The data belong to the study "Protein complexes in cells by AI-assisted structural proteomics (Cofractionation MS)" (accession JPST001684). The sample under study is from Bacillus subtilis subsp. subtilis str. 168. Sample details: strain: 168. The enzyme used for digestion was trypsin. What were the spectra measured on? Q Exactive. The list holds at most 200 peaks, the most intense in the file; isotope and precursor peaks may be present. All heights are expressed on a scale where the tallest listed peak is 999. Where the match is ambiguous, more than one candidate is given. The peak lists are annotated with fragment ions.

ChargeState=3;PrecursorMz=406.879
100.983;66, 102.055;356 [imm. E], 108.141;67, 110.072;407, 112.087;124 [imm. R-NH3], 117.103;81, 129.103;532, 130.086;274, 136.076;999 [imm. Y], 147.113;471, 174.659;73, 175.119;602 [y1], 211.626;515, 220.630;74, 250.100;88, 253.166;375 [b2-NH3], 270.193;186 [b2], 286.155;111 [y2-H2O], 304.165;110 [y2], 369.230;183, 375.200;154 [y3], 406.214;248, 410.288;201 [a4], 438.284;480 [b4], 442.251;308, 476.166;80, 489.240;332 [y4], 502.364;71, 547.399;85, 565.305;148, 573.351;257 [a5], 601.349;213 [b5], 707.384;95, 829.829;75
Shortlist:
  LRPAYENAER	firm
Chemical formula: C52H83N17O17
Monoisotopic mass: 1217.6153 Da
Bond coverage: 7 of 9
Residues the ladder does not order: L1-R2, P3-A4